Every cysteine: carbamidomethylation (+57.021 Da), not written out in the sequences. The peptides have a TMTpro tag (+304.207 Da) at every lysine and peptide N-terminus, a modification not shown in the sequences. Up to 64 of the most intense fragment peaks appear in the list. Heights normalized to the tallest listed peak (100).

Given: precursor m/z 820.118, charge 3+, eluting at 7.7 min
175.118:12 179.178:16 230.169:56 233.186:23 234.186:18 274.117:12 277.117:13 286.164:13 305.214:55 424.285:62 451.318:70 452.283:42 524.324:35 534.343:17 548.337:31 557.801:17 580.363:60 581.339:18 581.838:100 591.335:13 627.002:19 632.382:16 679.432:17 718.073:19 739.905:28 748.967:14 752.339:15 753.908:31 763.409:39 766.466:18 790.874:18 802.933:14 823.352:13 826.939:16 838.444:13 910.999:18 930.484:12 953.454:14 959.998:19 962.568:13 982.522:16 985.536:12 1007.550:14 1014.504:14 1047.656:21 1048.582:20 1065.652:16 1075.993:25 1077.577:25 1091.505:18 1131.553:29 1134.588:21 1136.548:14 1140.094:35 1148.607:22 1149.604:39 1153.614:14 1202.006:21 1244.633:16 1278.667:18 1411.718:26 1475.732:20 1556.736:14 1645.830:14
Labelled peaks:
- 305.214: tag ion
- 424.285: a(1)
- 451.318: y(1)
- 452.283: b(1)
- 524.324: b(3)^2
- 580.363: y(2)
- 581.838: b(4)^2
- 679.432: y(3)
- 753.908: b(8)^2
- 766.466: y(4)
- 838.444: b(9)-17^2
- 1047.656: b(3)
- 1149.604: y(8)-18
- 1278.667: y(9)-18
- 1411.718: y(10)
Sequences that fit:
1. FYKN[Deamidated]EGGTWSVEK: 98%
Modified residues: deamidation on N4
Calculated mass: 2457.3362 Da
Matched intensity: 40%
Protein: Methanethiol oxidase (SELENBP1, Q13228)
Residues: 277-289
Organism: Homo sapiens
Order not shown by the fragments: Y2-K3, E5-T8

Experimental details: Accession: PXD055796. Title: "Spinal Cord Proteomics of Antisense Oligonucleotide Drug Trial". The sample analysed here came from Homo sapiens. enzyme=trypsin. The mass spectrometer used was Orbitrap Astral, with HCD as the fragmentation method.